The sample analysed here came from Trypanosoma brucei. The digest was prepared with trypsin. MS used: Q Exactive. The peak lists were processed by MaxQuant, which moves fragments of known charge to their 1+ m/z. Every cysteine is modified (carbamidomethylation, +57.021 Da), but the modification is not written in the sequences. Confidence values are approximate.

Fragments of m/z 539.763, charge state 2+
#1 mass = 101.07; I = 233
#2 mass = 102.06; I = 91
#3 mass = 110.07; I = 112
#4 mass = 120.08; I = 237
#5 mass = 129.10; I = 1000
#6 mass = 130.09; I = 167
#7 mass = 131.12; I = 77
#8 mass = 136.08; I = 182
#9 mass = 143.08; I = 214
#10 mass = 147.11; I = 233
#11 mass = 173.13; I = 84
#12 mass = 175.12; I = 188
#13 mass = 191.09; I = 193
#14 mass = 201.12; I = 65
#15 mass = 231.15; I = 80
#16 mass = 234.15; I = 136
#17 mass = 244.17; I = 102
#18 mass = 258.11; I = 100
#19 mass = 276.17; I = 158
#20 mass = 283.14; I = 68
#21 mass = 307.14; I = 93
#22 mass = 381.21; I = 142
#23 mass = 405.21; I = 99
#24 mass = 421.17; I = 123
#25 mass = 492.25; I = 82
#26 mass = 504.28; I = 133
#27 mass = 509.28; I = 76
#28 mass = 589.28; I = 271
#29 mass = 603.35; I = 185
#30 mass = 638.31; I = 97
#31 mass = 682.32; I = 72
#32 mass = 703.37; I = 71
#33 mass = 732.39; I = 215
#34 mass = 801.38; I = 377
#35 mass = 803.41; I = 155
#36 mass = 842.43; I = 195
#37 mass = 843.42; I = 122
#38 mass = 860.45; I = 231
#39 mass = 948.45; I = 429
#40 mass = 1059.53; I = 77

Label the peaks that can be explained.
175.12 y1 +R | 276.17 y2 +T | 405.21 y3 +E | 504.28 y4 +V | 603.35 y5 +V | 732.39 y6 +E | 860.45 y7 +Q | 842.43 y7-H2O | 843.42 y7-NH3 | 191.09 a2 | 101.07 Imm-Q | 102.06 Imm-E

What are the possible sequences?
#1 SMQEVVETR (0.99)

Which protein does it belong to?
Paraflagellar rod component Par4, putative (Tb05.45E22.830, Q57Z01), residues 206 to 214.